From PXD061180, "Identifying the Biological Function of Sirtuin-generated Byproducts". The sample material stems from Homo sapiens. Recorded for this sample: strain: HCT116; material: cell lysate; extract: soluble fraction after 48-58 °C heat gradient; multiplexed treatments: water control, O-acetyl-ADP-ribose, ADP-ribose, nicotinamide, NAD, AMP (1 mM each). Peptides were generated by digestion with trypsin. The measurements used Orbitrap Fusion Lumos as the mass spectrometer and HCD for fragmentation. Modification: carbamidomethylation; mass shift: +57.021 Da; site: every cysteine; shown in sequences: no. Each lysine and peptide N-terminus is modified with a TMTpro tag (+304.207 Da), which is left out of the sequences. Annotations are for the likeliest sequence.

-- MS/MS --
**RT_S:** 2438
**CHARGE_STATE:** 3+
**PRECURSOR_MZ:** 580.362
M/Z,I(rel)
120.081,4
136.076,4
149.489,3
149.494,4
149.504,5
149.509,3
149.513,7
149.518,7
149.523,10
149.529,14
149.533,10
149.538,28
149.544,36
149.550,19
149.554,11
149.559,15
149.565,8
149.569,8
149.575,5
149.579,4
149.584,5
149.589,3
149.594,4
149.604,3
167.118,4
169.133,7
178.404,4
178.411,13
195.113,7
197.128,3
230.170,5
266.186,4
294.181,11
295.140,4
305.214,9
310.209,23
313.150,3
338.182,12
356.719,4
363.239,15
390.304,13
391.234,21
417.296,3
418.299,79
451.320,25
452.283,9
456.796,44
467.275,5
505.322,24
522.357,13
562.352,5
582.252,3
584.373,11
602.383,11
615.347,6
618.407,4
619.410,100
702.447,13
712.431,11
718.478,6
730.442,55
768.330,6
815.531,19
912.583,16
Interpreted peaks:
- 451.320: y1 +K
- 522.357: y2 +A
- 619.410: y3 +P
- 310.209: y3++
- 718.478: y4 +V
- 815.531: y5 +P
- 912.583: y6 +P
- 456.796: y6++
- 505.322: y7++ +P
- 418.299: b1 +I
- 602.383: b3 +PS
- 730.442: b4 +Q
- 584.373: b3-H2O
- 712.431: b4-H2O
- 390.304: a1
- 702.447: a4
- 167.118: internal PP-CO
- 169.133: internal PV-CO
- 195.113: internal PP
- 197.128: internal PV
- 294.181: internal PPV
- 295.140: internal PSQ-H2O
- 313.150: internal PSQ
- 391.234: internal PPPV
- 305.214: cleaved tag
Peptide: IPSQPPPVPAK (99%)
PTMs: only the fixed ones; Chemical formula: C69[13C]14H137N15[15N]4O20; Monoisotopic mass: 1738.0638 Da; Bonds covered: 9 of 10; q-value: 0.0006; Protein match: SAM and SH3 domain-containing protein 1 (SASH1, O94885); Species: Homo sapiens